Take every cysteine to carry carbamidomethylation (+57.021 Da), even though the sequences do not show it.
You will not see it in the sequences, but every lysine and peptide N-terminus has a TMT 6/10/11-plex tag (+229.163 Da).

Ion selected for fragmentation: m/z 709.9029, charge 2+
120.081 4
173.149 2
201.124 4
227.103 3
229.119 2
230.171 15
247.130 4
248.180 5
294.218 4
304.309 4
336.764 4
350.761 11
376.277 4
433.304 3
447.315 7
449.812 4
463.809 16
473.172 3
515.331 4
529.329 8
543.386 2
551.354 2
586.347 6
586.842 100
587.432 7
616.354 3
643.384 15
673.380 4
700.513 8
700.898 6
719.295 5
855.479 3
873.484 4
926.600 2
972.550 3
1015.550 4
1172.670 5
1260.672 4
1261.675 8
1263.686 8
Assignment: KLPEMDID
Match probability: 99%
Competing matches: nothing close
PTMs: only the fixed ones | Intensity explained: 64% | Bond coverage: 6 of 7 | Residues the ladder does not order: P3-E4
Explained peaks:
y2: 247.13
y6: 719.30
b1: 587.43
b2: 700.51
b4: 926.60
b4²⁺: 463.81
b5²⁺: 529.33
b6: 1172.67
b6²⁺: 586.84
b7²⁺: 643.38
y2-H2O: 229.12
precursor-H2O²⁺: 700.90
int PE: 227.10
int PEMD: 473.17
intact tag: 230.17

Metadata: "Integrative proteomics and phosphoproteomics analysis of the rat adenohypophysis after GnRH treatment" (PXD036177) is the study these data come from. In terms of species, the sample is from Rattus norvegicus. The sample: material: adenohypophysis; multiplexed conditions: negative control and GnRH (gonadorelin) treated. Digestion of the proteins employed trypsin. Mass spectrometer: Q Exactive HF. Fragmentation method: HCD.